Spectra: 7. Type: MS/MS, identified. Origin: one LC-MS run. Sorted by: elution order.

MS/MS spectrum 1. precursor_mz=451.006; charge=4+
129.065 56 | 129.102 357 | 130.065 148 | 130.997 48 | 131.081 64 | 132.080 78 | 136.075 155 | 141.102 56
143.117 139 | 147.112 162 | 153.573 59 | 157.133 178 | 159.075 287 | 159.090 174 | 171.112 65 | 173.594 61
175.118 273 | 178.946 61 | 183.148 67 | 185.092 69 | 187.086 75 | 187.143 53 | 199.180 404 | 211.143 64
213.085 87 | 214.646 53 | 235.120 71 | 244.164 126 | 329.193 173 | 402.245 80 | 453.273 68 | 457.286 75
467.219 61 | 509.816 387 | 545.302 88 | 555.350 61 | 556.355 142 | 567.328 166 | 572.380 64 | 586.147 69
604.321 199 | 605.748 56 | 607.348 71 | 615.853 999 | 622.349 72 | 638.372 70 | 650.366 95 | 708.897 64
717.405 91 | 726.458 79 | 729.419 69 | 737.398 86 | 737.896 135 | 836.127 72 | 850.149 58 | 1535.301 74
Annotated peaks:
  175.118 y1 +R
  650.366 y5
  453.273 y7²⁺ +VR
  509.816 y8²⁺ +L
  567.328 y9²⁺ +D
  615.853 y10²⁺ +P
  737.398 y13²⁺ +GAD
  199.180 a2
  737.896 y13²⁺+i
Rank 1: LLTGADPDLVRPLHQR
Est. probability: 0.99
Modified residues: none; Share of listed intensity explained: 36%

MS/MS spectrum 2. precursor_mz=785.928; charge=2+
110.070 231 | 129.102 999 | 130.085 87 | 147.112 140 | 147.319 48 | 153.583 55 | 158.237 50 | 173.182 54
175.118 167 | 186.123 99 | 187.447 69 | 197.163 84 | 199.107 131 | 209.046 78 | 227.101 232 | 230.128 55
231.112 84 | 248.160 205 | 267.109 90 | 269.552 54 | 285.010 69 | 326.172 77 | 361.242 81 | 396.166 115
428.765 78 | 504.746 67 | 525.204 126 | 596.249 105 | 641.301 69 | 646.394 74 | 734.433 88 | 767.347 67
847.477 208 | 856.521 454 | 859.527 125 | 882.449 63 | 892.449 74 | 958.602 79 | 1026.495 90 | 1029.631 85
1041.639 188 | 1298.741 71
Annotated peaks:
  147.112 y1 +K
  248.160 y2 +T
  361.242 y3 +L
  859.527 y9
  958.602 y10 +V
  1029.631 y11 +A
  1026.495 b10
  129.102 y1-H2O
  130.085 y1-NH3
  396.166 b3-NH3
  525.204 b4-NH3
  596.249 b5-NH3
  504.746 b10-H2O²⁺
  110.070 imm. H
Rank 1: QFHEAVGVTGLALTK
Est. probability: 0.99
Modified residues: none; Share of listed intensity explained: 46%

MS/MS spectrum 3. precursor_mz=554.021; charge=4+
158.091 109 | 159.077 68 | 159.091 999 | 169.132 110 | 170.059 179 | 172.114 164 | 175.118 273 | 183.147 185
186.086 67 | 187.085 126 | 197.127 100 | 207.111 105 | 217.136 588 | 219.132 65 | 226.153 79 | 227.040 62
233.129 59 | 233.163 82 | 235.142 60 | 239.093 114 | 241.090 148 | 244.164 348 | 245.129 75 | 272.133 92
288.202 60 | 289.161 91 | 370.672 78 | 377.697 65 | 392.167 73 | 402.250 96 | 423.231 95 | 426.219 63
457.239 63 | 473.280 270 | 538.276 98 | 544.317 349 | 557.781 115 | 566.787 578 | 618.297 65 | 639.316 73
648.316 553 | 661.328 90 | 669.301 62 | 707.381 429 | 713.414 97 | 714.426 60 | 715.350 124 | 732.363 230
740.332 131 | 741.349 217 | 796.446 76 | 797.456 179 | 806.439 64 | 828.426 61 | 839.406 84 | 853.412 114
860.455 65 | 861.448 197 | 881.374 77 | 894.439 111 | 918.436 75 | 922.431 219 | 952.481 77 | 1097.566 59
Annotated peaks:
  175.118 y1 +R
  423.231 y7²⁺
  538.276 y9²⁺ +TE
  566.787 y10²⁺ +G
  648.316 y11²⁺ +Y
  922.431 y16²⁺
  457.239 b5
  661.328 b7 +FG
  732.363 b8 +A
  918.436 b9 +W
  741.349 b14²⁺
  158.091 y1-NH3
  828.426 y7-NH3
  557.781 y10-H2O²⁺
  639.316 y11-H2O²⁺
  159.091 imm. W
Rank 1: KGSPSFGAWYGTELSAENRR
Est. probability: 0.99
Modified residues: none; Share of listed intensity explained: 39%

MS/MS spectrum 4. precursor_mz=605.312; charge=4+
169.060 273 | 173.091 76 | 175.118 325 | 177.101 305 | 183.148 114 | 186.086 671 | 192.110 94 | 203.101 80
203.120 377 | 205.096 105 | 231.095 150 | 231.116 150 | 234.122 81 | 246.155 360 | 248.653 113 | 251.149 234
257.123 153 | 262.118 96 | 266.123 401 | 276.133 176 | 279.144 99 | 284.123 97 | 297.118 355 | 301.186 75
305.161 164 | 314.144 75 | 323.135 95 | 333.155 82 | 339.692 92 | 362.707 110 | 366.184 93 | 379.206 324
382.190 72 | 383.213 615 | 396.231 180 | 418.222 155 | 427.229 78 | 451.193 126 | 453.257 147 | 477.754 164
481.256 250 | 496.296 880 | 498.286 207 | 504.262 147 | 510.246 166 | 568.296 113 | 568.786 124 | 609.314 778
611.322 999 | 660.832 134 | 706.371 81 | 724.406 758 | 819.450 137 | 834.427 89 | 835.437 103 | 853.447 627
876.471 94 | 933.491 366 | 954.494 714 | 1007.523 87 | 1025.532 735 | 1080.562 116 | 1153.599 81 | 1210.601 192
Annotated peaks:
  175.118 y1 +R
  246.155 y2 +A
  383.213 y3 +H
  192.110 y3²⁺
  496.296 y4 +I
  248.653 y4²⁺
  611.322 y5 +D
  724.406 y6 +I
  362.707 y6²⁺
  853.447 y7 +E
  427.229 y7²⁺
  954.494 y8 +T
  477.754 y8²⁺
  1025.532 y9 +A
  1153.599 y10 +Q
  1210.601 y11 +G
  231.116 b2 +VM
  481.256 b4 +IH
  609.314 b5 +Q
  305.161 b5²⁺
  706.371 b6 +P
  819.450 b7 +L
  876.471 b8 +G
  933.491 b9 +G
  1080.562 b10 +F
  366.184 y3-NH3
  835.437 y7-H2O
  418.222 y7-H2O²⁺
  1007.523 y9-H2O
  504.262 y9-H2O²⁺
  568.296 y10-H2O²⁺
  568.786 y10-NH3²⁺
  660.832 y12-H2O²⁺
  203.120 a2
  173.091 AT internal
  177.101 GF-CO internal
  186.086 QG internal
  203.101 TE-CO internal
  205.096 GF internal
  231.095 TE internal
  251.149 IH internal
  257.123 GQA internal
  262.118 GGF internal
  266.123 HQ internal
  276.133 FQ internal
  314.144 QGQ internal
  333.155 GFQ internal
  379.206 IHQ internal
  382.190 MIH internal
  510.246 MIHQ internal
Rank 1: VMIHQPLGGFQGQATEIDIHAR
Est. probability: 0.99
Modified residues: none; Share of listed intensity explained: 87%

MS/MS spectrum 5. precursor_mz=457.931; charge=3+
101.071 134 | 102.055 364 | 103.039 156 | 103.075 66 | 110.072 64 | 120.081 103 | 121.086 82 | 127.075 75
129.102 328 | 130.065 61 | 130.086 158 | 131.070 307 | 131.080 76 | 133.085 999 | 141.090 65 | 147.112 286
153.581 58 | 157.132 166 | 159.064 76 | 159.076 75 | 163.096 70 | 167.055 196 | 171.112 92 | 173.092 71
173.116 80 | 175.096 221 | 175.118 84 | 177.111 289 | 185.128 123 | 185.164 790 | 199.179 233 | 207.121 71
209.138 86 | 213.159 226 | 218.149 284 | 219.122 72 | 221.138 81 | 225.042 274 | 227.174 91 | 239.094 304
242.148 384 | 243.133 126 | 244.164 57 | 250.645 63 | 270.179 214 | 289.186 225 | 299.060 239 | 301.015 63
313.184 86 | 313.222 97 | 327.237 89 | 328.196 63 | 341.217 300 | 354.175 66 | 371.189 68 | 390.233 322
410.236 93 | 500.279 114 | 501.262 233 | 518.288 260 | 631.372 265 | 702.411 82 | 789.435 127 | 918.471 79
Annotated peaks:
  147.112 y1 +K
  218.149 y2 +A
  289.186 y3 +A
  390.233 y4 +T
  518.288 y5 +Q
  631.372 y6 +L
  702.411 y7 +A
  789.435 y8 +S
  918.471 y9 +E
  213.159 b2 +VI
  270.179 b3 +G
  341.217 b4 +A
  129.102 y1-H2O
  130.086 y1-NH3
  500.279 y5-H2O
  501.262 y5-NH3
  250.645 y5-H2O²⁺
  185.164 a2
  313.222 a4
  242.148 IGA internal
  313.184 ALQ internal
  371.189 GAIE internal
  101.071 imm. Q
  102.055 imm. E
Rank 1: VIGAIESALQTAAK
Est. probability: 0.99
Modified residues: none; Share of listed intensity explained: 49%

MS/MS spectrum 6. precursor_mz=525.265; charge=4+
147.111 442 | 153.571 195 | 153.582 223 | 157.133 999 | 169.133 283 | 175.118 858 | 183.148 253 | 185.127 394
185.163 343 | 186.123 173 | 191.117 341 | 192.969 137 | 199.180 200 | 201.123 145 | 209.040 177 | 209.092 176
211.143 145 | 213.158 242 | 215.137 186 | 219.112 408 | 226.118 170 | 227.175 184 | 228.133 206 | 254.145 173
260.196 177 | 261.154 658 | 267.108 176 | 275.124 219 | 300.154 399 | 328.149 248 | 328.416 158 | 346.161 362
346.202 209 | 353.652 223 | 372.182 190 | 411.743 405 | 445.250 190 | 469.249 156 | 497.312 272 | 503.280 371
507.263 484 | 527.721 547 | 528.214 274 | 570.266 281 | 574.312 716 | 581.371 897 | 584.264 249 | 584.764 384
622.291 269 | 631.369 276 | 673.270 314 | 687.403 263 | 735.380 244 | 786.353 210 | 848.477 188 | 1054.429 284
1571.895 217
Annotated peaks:
  147.111 y1 +K
  261.154 y2 +N
  503.280 y4 +LE
  574.312 y5 +A
  687.403 y6 +I
  219.112 b2 +FA
  1054.429 b9
  527.721 b9²⁺
  584.264 b10²⁺ +L
  372.182 y3-H2O
  328.149 b6-H2O²⁺
  191.117 a2
  673.270 PHGHDE internal
Rank 1: FAYPHGHDELLMIALENK
Est. probability: 0.90
Modified residues: none; Share of listed intensity explained: 29%

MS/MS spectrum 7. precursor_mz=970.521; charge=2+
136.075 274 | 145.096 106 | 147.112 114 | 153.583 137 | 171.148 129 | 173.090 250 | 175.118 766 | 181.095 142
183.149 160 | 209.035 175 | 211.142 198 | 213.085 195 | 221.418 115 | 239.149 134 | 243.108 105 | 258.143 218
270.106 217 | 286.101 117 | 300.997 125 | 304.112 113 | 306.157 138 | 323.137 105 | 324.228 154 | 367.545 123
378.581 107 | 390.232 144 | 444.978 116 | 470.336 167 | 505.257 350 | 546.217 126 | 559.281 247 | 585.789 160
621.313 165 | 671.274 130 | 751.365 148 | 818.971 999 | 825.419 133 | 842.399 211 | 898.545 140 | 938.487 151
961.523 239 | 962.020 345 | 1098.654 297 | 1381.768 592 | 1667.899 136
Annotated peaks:
  175.118 y1 +R
  898.545 y10
  1098.654 y12 +TV
  1381.768 y15 +PGE
  818.971 y17²⁺ +VR
  304.112 b3 +SSE
  559.281 b5 +VR
  842.399 b8 +PGE
  585.789 b12²⁺
  621.313 b13²⁺ +A
  286.101 b3-H2O
  825.419 b18-NH3²⁺
  961.523 p-H2O²⁺
  962.020 p-NH3²⁺
  258.143 TVG internal
Rank 1: SSEVRPGETVGAALAALGVR
Est. probability: 0.90
Modified residues: none; Share of listed intensity explained: 50%

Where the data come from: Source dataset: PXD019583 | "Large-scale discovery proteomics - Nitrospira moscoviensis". The analysed material came from Nitrospira moscoviensis. The sample: run type: fraction series; strain: M-1; genome: NZ_CP011801.1; material: cells; medium: NOB mineral salts medium with nitrite; setting: membrane bioreactor, steady state; extract: soluble protein fraction, high pH reversed-phase fractionated; fraction: high pH fraction 6. Enzyme used for proteolysis: trypsin. Instrument for these spectra: Q Exactive.